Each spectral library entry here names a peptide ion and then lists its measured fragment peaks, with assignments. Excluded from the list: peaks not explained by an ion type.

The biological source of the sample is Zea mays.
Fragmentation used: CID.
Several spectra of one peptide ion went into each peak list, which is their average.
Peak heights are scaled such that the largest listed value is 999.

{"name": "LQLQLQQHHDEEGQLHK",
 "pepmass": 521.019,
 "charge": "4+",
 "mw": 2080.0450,
 "ions": [[242.145, 172, "b2"], [436.217, 239, "internal GQLH"], [533.589, 205, "y13^3"], [576.271, 315, "y14^3"], [582.326, 224, "y5"], [613.967, 999, "y15^3"], [615.278, 376, "y10^2"], [656.653, 224, "y16^3"], [670.300, 528, "y11-18^2"], [711.368, 175, "y6"], [734.330, 208, "y12-18^2"], [734.827, 329, "y12-17^2"], [743.334, 555, "y12^2"], [799.874, 936, "y13^2"], [855.389, 537, "y14-17^2"], [863.908, 243, "y14^2"], [955.434, 438, "y8"], [1092.499, 162, "y9"]]}
P(correct): 0.99

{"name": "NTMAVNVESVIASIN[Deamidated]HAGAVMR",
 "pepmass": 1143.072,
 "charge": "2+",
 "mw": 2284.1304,
 "ions": [[216.095, 248, "b2"], [347.131, 89, "b3"], [516.265, 136, "y5-17"], [517.240, 180, "b5"], [604.317, 161, "y6"], [614.243, 125, "b6-17"], [631.287, 174, "b6"], [713.324, 163, "b7-17"], [730.363, 147, "b7"], [741.371, 265, "y7"], [856.402, 999, "y8"], [928.405, 209, "b9-18"], [969.484, 132, "y9"], [1027.476, 125, "b10-18"], [1028.492, 127, "b10-17"], [1045.509, 254, "b10"], [1056.523, 361, "y10"], [1057.508, 118, "y10 M+1"], [1127.554, 103, "y11"], [1134.047, 167, "parent-18^2"], [1339.702, 111, "y13"], [1654.827, 62, "y16"]]}
P(correct): 0.99